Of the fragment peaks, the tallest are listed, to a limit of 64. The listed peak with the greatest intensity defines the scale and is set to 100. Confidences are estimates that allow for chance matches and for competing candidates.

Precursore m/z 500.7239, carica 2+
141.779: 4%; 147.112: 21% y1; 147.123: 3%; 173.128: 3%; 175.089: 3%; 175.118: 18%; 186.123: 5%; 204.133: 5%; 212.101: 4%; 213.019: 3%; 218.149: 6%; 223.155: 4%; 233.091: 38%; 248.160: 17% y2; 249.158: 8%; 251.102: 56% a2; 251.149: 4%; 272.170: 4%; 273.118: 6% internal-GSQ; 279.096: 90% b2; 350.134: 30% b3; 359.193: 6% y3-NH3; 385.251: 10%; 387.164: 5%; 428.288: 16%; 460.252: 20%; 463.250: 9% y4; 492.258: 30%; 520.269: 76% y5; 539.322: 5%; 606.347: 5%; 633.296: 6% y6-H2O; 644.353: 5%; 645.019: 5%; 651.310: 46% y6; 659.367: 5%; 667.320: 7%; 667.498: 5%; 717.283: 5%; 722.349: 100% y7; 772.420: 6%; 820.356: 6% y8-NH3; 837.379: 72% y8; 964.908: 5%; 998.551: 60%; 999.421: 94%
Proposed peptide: YDAMGSQTK
Posterior probability: 99%
Other possibilities: none found
Error: +0.1 ppm
Explained intensity: 57%
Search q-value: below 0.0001
Taxon: Homo sapiens
Peptide ends: one end was not made by the enzyme
Stretches of unproven order: S6-Q7

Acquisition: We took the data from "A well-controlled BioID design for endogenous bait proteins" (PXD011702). Sampled organism(s): Homo sapiens. Experimental condition: strain: HCT116; material: cells; treatment: doxorubicin and biotin; dose: doxorubicin 1 µM; biotin 50 µM; time: 24 h; medium: McCoy's 5A with dialyzed FBS; extract: streptavidin enrichment of biotinylated proteins. Proteolysis was carried out with trypsin. Acquisition was done on Q Exactive. Peaks come from MaxQuant's processed lists, in which most multiply charged fragments are given as 1+.